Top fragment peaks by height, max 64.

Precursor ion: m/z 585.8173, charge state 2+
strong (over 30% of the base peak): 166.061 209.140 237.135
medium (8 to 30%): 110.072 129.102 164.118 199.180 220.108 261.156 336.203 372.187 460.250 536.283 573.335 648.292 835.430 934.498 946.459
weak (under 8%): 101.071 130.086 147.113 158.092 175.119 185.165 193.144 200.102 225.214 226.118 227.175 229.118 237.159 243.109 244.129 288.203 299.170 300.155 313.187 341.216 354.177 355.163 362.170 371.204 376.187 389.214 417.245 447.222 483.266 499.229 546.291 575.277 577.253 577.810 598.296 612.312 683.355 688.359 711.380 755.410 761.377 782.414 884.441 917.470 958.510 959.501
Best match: VHVFDLAQNK (0.99)
Modified residues: none
Molecular formula: C53H83N15O15
Mass error: +0.6 ppm
Bond coverage: 9 of 9
Observed mass: 1169.620 Da
Stretches of unproven order: none
Fragment matches: 101.071 -> Q immonium, 110.072 -> H immonium, 129.102 -> y1-H2O, 130.086 -> y1-NH3, 147.113 -> y1, 200.102 -> internal AQ, 209.140 -> a2, 229.118 -> internal DL, 237.135 -> b2, 243.109 -> internal QN, 244.129 -> y2-NH3, 261.156 -> y2, 300.155 -> internal DLA, 313.187 -> internal LAQ, 336.203 -> b3, 362.170 -> internal VFD, 371.204 -> y3-H2O, 372.187 -> y3-NH3, 376.187 -> internal FDL, 389.214 -> y3, 447.222 -> internal FDLA, 460.250 -> y4, 483.266 -> b4, 499.229 -> internal HVFD, 536.283 -> y9(2+), 573.335 -> y5, 598.296 -> b5, 688.359 -> y6, 711.380 -> b6, 782.414 -> b7, 835.430 -> y7, 917.470 -> y8-NH3, 934.498 -> y8

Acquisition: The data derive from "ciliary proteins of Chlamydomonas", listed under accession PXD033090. This sample is of Chlamydomonas reinhardtii origin. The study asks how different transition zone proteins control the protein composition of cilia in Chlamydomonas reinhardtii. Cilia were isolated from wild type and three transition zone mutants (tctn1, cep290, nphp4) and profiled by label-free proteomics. Sample details: strain: 21gr (CC-1690, mt+); genotype: wild type; material: cilia. Enzyme: trypsin. Fragmentation was carried out by HCD, with Q Exactive HF as the instrument.